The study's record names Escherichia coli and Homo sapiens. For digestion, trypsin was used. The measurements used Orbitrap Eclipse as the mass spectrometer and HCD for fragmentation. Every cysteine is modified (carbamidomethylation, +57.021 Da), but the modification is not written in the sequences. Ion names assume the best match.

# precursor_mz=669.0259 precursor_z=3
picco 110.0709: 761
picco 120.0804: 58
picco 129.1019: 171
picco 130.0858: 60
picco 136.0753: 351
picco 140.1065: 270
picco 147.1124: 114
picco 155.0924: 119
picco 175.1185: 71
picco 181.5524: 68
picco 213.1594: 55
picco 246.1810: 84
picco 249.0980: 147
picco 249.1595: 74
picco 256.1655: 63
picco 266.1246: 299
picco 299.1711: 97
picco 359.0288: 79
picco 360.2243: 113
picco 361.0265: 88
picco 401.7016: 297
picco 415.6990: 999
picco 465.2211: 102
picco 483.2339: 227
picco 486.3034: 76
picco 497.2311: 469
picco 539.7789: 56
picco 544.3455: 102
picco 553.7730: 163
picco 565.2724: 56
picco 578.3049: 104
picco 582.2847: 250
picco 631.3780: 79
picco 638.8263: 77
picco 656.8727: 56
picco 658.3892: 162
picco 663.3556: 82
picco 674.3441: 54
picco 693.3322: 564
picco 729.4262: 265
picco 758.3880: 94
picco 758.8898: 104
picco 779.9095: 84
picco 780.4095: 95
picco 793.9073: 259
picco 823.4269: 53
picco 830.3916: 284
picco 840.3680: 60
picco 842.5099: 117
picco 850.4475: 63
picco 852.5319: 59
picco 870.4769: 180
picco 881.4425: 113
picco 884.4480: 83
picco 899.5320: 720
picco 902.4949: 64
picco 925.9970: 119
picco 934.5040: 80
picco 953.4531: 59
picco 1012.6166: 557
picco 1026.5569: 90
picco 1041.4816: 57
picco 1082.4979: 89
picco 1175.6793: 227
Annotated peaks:
| m/z | ion |
|---|---|
| 147.1124 | y1 |
| 246.1810 | y2 |
| 360.2243 | y3 |
| 544.3455 | y4 |
| 658.3892 | y5 |
| 729.4262 | y6 |
| 842.5099 | y7 |
| 899.5320 | y8 |
| 1012.6166 | y9 |
| 1175.6793 | y10 |
| 656.8727 | y11 2+ |
| 870.4769 | y15 2+ |
| 934.5040 | y16 2+ |
| 266.1246 | b2 |
| 465.2211 | b4 |
| 578.3049 | b5 |
| 693.3322 | b6 |
| 830.3916 | b7 |
| 415.6990 | b7 2+ |
| 497.2311 | b8 2+ |
| 553.7730 | b9 2+ |
| 582.2847 | b10 2+ |
| 638.8263 | b11 2+ |
| 674.3441 | b12 2+ |
| 823.4269 | b14 2+ |
| 129.1019 | y1-H2O |
| 130.0858 | y1-NH3 |
| 925.9970 | y16-NH3 2+ |
| 249.0980 | b2-NH3 |
| 663.3556 | parent-NH3 3+ |
| 299.1711 | int. NK(prop) |
| 110.0709 | Imm-H |
| 136.0753 | Imm-Y |
Match: HQAQIDHYLGLANK(prop)NVK (confidence 90%)
Elemental formula: C89H141N27O26
Monoisotopic mass: 2004.0541 Da
Error: +0.9 ppm
Matched intensity: 72%
Cleavages seen: 15 of 16
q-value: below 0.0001
Measured neutral mass: 2004.056 Da
Stretches of unproven order: A3-Q4